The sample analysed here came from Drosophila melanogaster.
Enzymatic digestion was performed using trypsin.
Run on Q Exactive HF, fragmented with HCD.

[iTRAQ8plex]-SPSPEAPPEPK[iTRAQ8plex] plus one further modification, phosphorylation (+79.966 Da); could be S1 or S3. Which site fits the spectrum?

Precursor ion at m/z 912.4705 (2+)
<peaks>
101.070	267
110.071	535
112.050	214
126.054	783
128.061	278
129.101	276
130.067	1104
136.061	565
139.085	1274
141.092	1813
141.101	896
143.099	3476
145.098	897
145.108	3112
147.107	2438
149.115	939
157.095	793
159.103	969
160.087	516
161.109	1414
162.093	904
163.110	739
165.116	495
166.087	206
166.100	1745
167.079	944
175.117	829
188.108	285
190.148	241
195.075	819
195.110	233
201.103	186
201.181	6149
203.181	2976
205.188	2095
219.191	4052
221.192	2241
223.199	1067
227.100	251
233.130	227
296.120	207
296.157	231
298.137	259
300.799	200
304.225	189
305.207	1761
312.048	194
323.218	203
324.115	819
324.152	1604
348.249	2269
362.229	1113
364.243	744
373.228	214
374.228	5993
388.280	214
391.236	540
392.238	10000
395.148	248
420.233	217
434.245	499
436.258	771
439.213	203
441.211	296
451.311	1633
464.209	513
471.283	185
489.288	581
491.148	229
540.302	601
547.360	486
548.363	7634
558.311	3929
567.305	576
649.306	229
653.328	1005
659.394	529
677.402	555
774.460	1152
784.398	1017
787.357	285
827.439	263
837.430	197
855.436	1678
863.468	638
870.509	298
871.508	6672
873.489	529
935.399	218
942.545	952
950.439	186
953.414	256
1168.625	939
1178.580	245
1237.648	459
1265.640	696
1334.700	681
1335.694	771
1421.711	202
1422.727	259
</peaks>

The assignment to S3 agrees with b1 at 392.238 and b2 at 489.288, while the assignment to S1 does not. Site: S3. Peptide: [iTRAQ8plex]-SPS[Phospho]PEAPPEPK[iTRAQ8plex].

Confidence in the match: confident
Peak assignments: 298.14 internal PEA | 305.21 whole tag | 324.15 internal PPE | 364.24 a1 | 392.24 b1 | 436.26 y5²⁺ | 451.31 y1 | 471.28 b2-H2O | 489.29 b2 | 491.15 internal PS[Phospho]PE | 548.36 y2 | 558.31 b3-H3PO4 | 659.39 y3-H2O | 677.40 y3 | 774.46 y4 | 784.40 b5-H3PO4 | 855.44 b6-H3PO4 | 863.47 prec-H3PO4²⁺ | 871.51 y5 | 935.40 b6-H2O | 942.55 y6 | 953.41 b6 | 1168.63 y8 | 1178.58 b9-H3PO4 | 1237.65 y9-H3PO4 | 1334.70 y10-H3PO4 | 1335.69 y10-H3PO4 M+1